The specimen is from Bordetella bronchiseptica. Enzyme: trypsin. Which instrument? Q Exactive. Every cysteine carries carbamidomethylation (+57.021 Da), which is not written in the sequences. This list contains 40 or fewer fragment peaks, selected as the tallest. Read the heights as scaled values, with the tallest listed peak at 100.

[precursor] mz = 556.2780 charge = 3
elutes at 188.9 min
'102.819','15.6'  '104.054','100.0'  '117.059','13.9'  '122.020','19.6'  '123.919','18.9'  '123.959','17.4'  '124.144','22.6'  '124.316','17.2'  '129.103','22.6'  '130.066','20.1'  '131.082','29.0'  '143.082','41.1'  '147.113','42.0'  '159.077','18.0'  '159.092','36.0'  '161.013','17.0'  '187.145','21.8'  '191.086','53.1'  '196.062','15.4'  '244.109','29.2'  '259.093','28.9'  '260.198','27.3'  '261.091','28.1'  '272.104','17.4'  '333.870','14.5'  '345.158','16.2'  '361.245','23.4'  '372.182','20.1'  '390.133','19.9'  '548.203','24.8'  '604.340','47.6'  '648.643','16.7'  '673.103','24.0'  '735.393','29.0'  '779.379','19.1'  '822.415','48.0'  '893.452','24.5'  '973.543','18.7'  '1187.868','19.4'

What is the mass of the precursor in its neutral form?
The calculation (m/z − 1.00728) × 3 returns 1665.812 Da.

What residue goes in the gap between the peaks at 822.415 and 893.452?
Subtraction gives 71.037, which matches the residue mass of alanine (A) (71.037).

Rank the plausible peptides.
1) ASMEELLASMGWTLK (very high)

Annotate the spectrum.
y1 +K 147.113
y2 +L 260.198
y3 +T 361.245
y5 +GW 604.340
y6 +M 735.393
y7 +S 822.415
y8 +A 893.452
b2 +AS 159.077
b5 +MEE 548.203
y1-H2O 129.103
b3-H2O 272.104
a2 131.082
internal-GW 244.109
internal-EE 259.093
internal-ME 261.091
internal-GWT 345.158
internal-MEE 390.133
M immonium 104.054
W immonium 159.092

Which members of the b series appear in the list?
b2 and b5.

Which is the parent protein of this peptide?
Cell surface protein (BB3224, A0A0H3LX87), residues 166 to 180.